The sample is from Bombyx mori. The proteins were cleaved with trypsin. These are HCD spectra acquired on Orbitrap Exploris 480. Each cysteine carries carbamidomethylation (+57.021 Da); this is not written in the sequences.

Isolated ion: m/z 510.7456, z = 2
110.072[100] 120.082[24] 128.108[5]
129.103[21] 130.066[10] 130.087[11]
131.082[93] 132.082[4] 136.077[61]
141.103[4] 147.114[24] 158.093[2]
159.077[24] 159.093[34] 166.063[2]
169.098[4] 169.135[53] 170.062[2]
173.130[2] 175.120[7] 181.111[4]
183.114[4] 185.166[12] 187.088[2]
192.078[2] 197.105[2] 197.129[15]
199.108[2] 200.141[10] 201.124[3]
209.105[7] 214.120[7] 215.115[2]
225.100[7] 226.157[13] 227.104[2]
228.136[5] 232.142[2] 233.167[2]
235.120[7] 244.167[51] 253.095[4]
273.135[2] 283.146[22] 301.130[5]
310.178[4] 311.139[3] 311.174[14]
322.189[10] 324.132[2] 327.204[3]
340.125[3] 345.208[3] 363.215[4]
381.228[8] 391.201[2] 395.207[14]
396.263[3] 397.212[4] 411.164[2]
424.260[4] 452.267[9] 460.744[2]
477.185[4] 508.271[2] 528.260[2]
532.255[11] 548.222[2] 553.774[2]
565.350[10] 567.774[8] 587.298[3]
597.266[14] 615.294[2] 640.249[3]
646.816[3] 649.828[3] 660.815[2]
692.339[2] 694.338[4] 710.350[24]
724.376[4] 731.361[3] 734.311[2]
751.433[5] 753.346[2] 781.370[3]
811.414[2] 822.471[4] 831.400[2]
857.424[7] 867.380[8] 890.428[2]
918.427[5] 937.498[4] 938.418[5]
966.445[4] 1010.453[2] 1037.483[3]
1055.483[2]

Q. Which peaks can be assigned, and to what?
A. y1 +R 175.120, y2 +G 232.142, y3 +Y 395.207, y5 +SD 597.266, y6 +L 710.350, y7 +F 857.424, b2 +YF 311.139, y1-NH3 158.093, y2-NH3 215.115, y6-H2O 692.339, a2 283.146, immonium F 120.082, immonium Y 136.077

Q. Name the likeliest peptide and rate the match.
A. YFLSDYGR
Confidence: very strong